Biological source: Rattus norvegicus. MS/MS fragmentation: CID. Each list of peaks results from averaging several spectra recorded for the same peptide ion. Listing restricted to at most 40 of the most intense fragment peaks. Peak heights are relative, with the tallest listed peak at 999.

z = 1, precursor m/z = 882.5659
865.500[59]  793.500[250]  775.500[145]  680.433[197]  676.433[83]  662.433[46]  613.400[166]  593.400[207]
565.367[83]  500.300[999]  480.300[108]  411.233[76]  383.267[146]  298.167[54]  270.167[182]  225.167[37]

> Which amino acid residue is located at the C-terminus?
The residue is alanine (A).

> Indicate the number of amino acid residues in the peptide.
9 residues in total.

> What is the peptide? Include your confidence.
AVVLPISLA
Match probability: 99%
Alternatives: none

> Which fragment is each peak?
383.267 b4 | 480.300 b5 | 500.300 y5 | 593.400 b6 | 613.400 y6 | 662.433 b7-H2O | 680.433 b7 | 775.500 b8-H2O | 793.500 b8

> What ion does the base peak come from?
The ion observed at m/z 500.300 is y5. It represents the last 5 residues (PISLA), charge 1+.

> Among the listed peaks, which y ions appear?
y5 and y6.

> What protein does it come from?
Cystathionine gamma-lyase (Cth, P18757), residues 35 to 43.